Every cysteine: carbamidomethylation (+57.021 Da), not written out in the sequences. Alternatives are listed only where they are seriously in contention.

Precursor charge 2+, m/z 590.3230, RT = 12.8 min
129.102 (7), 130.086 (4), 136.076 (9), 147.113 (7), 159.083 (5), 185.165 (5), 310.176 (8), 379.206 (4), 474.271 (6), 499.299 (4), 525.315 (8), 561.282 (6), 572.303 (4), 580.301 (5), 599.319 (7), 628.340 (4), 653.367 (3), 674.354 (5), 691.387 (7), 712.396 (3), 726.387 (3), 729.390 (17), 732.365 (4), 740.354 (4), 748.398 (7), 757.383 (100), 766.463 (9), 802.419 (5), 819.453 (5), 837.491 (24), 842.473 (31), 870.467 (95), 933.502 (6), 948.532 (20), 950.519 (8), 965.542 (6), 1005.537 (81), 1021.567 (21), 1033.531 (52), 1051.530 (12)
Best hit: SAALREELYK
Match confidence: near certain
Mods: none
Chemical formula: C52H86N14O17
Intensity explained: 72%
Backbone bonds with an ion: 6 of 9
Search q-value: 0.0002
Measured neutral mass: 1178.631 Da
Fragment assignments:
| m/z | ion |
|---|---|
| 147.11 | y1 |
| 310.18 | y2 |
| 1021.57 | y8 |
| 499.30 | b5 |
| 628.34 | b6 |
| 757.38 | b7 |
| 870.47 | b8 |
| 1033.53 | b9 |
| 129.10 | y1-H2O |
| 130.09 | y1-NH3 |
| 933.50 | y7-NH3 |
| 740.35 | b7-NH3 |
| 729.39 | a7 |
| 842.47 | a8 |
| 1005.54 | a9 |
| 136.08 | Imm-Y |

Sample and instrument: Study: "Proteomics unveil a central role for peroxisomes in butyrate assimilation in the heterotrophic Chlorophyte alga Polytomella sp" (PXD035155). Sample from Polytomella sp. SAG 198.80. Sample conditions: strain: SAG 198.80; material: cells; medium: HBP medium with butyrate (1 gC/L); time: exponential growth phase. Enzymatic digestion was performed using trypsin. MS/MS acquired on Q Exactive HF.